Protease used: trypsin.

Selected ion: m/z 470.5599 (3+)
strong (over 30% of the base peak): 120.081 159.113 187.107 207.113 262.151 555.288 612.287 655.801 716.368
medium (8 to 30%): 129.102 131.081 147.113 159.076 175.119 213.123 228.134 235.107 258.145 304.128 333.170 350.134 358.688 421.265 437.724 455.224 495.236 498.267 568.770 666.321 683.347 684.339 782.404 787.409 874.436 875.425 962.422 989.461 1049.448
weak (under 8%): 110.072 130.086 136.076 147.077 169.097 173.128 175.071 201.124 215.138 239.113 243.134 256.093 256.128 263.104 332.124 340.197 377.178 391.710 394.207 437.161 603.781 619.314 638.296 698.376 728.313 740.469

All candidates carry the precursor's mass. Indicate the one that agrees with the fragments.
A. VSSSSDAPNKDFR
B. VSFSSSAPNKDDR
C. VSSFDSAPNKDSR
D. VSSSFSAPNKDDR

Selected: C, VSSFDSAPNKDSR.

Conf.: almost certain, 99%
Peak annotations: [(262.15, "y2"), (716.37, "y6"), (159.11, "a2"), (655.80, "y12(2+)"), (612.29, "y11(2+)"), (187.11, "b2"), (207.11, "int(SF-CO)"), (120.08, "imm(F)"), (989.46, "y9"), (358.69, "y6(2+)"), (495.24, "y9(2+)"), (568.77, "y10(2+)"), (874.44, "y8"), (437.72, "y8(2+)"), (175.12, "y1"), (350.13, "int(SFD)"), (235.11, "int(SF)"), (787.41, "y7"), (455.22, "int(PNKD)"), (175.07, "int(SS)"), (377.18, "y3"), (169.10, "b2-H2O"), (263.10, "int(FD)"), (394.21, "y7(2+)"), (332.12, "int(SFD-H2O)"), (256.13, "b3-H2O"), (340.20, "int(PNK)"), (619.31, "y5"), (147.08, "int(SS-CO)")]
Probable co-eluting peptide: SAVQGPPER (2+, m/z 470.75): b2 159.08, b3 258.15, y4 498.27, y5 555.29, y6 683.35